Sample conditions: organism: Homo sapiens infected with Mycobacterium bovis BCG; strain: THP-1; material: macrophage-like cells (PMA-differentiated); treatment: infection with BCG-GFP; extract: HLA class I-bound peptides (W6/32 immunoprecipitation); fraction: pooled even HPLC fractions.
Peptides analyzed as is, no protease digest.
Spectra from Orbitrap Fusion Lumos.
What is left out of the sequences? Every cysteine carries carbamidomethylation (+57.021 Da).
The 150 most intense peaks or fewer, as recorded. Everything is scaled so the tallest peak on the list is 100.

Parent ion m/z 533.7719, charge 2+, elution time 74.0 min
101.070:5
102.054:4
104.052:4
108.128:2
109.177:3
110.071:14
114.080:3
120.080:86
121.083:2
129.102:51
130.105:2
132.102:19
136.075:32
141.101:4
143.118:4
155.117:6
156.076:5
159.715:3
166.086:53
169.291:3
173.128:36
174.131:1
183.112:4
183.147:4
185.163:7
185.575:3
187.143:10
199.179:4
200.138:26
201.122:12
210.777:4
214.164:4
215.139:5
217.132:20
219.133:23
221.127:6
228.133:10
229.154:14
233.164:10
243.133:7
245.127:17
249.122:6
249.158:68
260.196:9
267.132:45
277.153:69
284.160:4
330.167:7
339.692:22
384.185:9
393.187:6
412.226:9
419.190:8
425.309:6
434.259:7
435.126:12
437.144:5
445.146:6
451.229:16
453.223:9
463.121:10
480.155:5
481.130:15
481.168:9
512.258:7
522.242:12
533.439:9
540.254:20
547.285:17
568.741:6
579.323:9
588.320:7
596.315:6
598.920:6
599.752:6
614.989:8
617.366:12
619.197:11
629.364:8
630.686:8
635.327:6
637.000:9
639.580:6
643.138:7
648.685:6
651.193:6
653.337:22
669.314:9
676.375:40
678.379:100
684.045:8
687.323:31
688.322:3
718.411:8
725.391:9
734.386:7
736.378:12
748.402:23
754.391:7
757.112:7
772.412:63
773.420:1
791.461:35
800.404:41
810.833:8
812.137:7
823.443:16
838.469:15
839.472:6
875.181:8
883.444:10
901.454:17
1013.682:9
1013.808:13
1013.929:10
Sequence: FPAHSFITF (99%)
Elemental formula: C54H71N11O12; Calculated monoisotopic mass: 1065.5284 Da; Bond coverage: 6 of 8; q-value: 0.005; Protein: Cadherin EGF LAG seven-pass G-type receptor 2 (CELSR2, Q9HCU4); Protein positions: 1372-1380; Measured neutral mass: 1065.529 Da
Interpreted peaks: 110.071 Imm-H, 120.080 Imm-F, 121.083 Imm-F iso1, 166.086 y1, 217.132 a2, 245.127 b2, 249.122 y2-H2O, 267.132 y2, 393.187 int. PAHS, 451.229 b8++, 453.223 b4, 512.258 a5, 522.242 b5-H2O, 540.254 b5, 653.337 int. PAHSFI, 669.314 b6-H2O, 687.323 b6, 688.322 b6 iso1, 772.412 a7, 773.420 a7 iso1, 800.404 b7, 883.444 b8-H2O, 901.454 b8